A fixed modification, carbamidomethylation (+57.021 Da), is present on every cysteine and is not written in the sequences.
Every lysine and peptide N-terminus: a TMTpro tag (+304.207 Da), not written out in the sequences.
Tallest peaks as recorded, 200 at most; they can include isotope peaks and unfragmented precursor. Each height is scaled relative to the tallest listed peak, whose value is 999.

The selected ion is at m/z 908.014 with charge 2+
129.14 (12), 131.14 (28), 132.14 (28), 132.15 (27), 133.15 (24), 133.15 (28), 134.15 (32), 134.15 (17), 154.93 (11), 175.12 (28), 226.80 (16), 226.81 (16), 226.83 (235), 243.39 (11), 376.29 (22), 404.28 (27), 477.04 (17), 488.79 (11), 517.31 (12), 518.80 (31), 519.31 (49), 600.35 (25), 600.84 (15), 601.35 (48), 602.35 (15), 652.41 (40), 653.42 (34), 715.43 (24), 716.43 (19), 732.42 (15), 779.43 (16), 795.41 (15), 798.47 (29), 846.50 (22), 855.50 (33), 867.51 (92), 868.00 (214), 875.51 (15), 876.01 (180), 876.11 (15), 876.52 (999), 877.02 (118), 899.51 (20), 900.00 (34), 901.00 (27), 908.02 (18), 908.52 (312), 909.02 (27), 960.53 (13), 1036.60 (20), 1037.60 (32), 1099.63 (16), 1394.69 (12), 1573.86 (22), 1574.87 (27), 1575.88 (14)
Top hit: VM[+15.9949]IDNNRPPAVLR
Reliability: strong, 90%
Formula: C72[13C]7H136N22[15N]2O22S | Theoretical neutral mass: 1814.0157 Da | Intensity explained: 20% | Backbone bonds with an ion: 4 of 12 | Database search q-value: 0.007 | Precursor neutral mass: 1814.013 Da
Identified fragments:
* 129.14 = reporter
* 131.14 = reporter
* 132.14 = reporter
* 132.15 = reporter
* 133.15 = reporter
* 133.15 = reporter
* 134.15 = reporter
* 134.15 = reporter
* 175.12 = y1
* 376.29 = a1
* 404.28 = b1
* 518.80 = y9++
* 652.41 = y6
* 653.42 = y6 iso1
* 715.43 = b4-CH4SO
* 716.43 = b4-CH4SO iso1
* 779.43 = b4
* 876.01 = precursor-CH4SO++
* 908.02 = precursor++
* 1036.60 = y9

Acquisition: Digestion enzyme: trypsin. Note that the instrument was Orbitrap Fusion Lumos.